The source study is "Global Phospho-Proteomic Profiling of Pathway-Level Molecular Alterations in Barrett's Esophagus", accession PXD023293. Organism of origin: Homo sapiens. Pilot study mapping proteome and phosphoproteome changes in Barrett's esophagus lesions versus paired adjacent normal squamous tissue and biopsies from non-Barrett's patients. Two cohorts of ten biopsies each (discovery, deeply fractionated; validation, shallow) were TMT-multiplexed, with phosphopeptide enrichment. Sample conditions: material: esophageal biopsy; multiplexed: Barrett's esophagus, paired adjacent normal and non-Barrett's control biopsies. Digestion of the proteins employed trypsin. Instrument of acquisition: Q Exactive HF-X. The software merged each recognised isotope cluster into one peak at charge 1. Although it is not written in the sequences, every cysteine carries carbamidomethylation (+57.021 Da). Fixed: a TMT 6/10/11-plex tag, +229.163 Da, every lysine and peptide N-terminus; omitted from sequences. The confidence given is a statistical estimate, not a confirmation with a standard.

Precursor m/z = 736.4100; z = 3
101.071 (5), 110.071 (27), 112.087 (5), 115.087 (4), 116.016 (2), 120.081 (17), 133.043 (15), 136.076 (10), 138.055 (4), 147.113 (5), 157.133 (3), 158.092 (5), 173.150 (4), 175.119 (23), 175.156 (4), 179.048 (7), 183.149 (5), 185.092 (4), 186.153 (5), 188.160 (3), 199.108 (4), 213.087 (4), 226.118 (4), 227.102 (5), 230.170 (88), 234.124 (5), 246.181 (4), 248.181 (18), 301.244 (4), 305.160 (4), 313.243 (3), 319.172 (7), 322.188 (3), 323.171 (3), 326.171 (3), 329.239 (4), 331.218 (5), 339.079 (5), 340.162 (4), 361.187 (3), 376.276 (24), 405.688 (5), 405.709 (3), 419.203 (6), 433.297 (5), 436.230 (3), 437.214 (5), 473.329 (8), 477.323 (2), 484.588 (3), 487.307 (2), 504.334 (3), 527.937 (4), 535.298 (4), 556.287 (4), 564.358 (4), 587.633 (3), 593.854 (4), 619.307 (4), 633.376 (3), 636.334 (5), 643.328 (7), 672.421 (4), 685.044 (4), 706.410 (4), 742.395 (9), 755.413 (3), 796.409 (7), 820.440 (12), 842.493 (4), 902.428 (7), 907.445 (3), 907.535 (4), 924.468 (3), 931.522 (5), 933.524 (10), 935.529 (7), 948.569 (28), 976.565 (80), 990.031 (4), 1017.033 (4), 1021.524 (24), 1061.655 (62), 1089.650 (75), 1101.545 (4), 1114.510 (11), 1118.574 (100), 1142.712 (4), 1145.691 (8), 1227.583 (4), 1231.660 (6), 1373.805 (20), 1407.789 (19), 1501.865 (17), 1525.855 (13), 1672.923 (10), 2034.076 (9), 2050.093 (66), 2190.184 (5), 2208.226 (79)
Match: TCQKLPPQNFVNFR
Assignment confidence: 99%
Modifications: only the fixed ones
Formula: C94[13C]8H161N25[15N]2O25S
Calculated mass: 2206.2087 Da
Mass error: -0.2 ppm
Intensity explained: 53%
Protein match: Rho GTPase-activating protein 17 (ARHGAP17, Q68EM7)
Position in protein: 363-376
Protein's organism: Homo sapiens
What each peak is:
* 175.12 = y1
* 322.19 = y2
* 436.23 = y3
* 535.30 = y4
* 796.41 = y6
* 924.47 = y7
* 1021.52 = y8
* 1118.57 = y9
* 1231.66 = y10
* 331.22 = b1
* 619.31 = b3
* 976.57 = b4
* 1089.65 = b5
* 593.85 = b6^2
* 706.41 = b8^2
* 1525.86 = b9
* 1672.92 = b10
* 158.09 = y1-NH3
* 305.16 = y2-NH3
* 419.20 = y3-NH3
* 907.45 = y7-NH3
* 1101.55 = y9-NH3
* 633.38 = b7-H2O^2
* 948.57 = a4
* 1061.66 = a5
* 323.17 = int. PPQ
* 340.16 = int. PQN
* 361.19 = int. NFV
* 437.21 = int. PPQN
* 101.07 = Imm-Q
* 112.09 = Imm-R-NH3
* 120.08 = Imm-F
* 133.04 = Imm-C(cam)
* 230.17 = tag ion